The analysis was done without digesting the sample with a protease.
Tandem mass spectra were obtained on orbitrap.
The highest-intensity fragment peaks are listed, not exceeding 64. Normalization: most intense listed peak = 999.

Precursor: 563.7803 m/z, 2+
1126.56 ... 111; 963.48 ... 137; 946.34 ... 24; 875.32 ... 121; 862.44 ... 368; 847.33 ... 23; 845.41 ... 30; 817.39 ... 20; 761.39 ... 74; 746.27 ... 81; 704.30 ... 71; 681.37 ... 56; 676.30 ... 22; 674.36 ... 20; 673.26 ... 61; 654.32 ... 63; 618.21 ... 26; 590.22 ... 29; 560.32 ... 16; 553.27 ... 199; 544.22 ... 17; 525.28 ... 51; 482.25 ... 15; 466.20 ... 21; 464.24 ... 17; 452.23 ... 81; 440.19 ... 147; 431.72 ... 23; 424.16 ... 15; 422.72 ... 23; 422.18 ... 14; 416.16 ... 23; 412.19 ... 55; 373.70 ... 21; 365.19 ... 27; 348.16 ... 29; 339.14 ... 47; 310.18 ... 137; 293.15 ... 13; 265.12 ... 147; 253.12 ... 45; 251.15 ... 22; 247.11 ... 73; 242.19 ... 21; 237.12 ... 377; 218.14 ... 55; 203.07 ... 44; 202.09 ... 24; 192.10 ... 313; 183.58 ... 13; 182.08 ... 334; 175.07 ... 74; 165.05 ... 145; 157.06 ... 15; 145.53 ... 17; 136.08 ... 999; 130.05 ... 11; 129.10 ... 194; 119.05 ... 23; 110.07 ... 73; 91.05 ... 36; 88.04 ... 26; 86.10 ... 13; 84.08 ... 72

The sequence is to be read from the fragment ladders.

Precursor m/z = 563.7803, charge = 2+, neutral mass = 1125.546 Da.

y ladder (C-terminus first), start = water + proton (19.018):
y1 182.08: +163.06 = Y
y2 310.18: +128.10 = K
y4 560.32: +250.14 = a gap that may be H + L/I (this step gives no order)
y5 674.36: +114.04 = N
y6 761.39: +87.03 = S
y7 862.44: +101.05 = T
y8 963.48: +101.04 = T
From: last y ion; to: whole peptide (MH+); difference: 163.07 = Y

The b series goes from the N-terminus, and its starting value is a proton (1.007):
b2 265.12: +264.11 = a gap that may be T + Y (this step gives no order)
b(n) 704.30: +439.18 = a gap, not read here
b(n) 817.39: +113.09 = L/I
(MH+ - H2O) less the final b ion: 291.15 = a gap that may be K + Y (this step gives no order)

From b 704.30, y 560.32 and the neutral mass: 137.06 = H

This spectrum was matched to YTTSNHIKY, which has a computed mass of 1125.545 Da. Note that the steps do not separate L from I.

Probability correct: 0.99
Matched peaks: 182.08: y1 | 310.18: y2 | 560.32: y4 | 674.36: y5 | 761.39: y6 | 862.44: y7 | 431.72: y7++ | 963.48: y8 | 482.25: y8++ | 265.12: b2 | 704.30: b6 | 817.39: b7 | 293.15: y2-NH3 | 845.41: y7-NH3 | 422.72: y7-H2O++ | 247.11: b2-H2O | 348.16: b3-H2O | 464.24: b8-H2O++ | 237.12: a2 | 676.30: a6 | 1126.56: parent | 242.19: int. IK | 251.15: int. HI | 339.14: int. SNH | 365.19: int. NHI | 440.19: int. TSNH | 452.23: int. SNHI | 84.08: imm. K-NH3 | 86.10: imm. L/I | 110.07: imm. H | 136.08: imm. Y